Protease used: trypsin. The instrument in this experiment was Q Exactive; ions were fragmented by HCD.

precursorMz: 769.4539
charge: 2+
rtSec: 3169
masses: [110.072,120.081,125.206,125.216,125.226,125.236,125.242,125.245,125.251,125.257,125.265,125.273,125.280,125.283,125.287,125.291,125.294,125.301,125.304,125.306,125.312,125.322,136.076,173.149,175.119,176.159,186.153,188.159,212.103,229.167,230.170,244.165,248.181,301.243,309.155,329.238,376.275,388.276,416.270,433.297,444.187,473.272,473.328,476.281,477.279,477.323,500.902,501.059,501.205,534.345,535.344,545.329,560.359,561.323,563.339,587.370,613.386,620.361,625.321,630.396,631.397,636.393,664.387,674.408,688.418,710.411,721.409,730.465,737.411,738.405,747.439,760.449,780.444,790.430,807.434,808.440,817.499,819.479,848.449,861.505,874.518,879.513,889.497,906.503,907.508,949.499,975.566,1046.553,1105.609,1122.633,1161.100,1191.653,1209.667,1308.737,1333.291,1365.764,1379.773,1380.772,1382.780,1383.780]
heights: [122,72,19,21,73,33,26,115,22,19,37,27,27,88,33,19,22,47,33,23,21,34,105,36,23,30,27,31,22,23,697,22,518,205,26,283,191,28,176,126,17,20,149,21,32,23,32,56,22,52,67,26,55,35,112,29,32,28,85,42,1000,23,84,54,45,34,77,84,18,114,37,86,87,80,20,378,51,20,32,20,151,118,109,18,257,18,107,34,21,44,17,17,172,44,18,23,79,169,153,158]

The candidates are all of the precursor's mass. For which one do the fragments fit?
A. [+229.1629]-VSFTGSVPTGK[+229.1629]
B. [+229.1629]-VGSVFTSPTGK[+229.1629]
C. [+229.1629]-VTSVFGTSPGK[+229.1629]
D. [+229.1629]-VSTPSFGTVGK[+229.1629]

A, namely [+229.1629]-VSFTGSVPTGK[+229.1629]. Matched b and y ions: 18 for A, 9 for B, 5 for C and 7 for D.

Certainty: secure, 99%
Ions assigned: 376.28 y1 | 433.30 y2 | 534.35 y3 | 631.40 y4 | 730.47 y5 | 817.50 y6 | 874.52 y7 | 975.57 y8 | 1122.63 y9 | 1209.67 y10 | 329.24 b1 | 416.27 b2 | 563.34 b3 | 664.39 b4 | 721.41 b5 | 808.44 b6 | 907.51 b7 | 1105.61 b9 | 613.39 y4-H2O | 1191.65 y10-H2O | 545.33 b3-H2O | 790.43 b6-H2O | 889.50 b7-H2O | 301.24 a1 | 388.28 a2 | 535.34 a3 | 636.39 a4 | 780.44 a6 | 879.51 a7 | 760.45 p-H2O²⁺ | 120.08 imm. F | 230.17 intact tag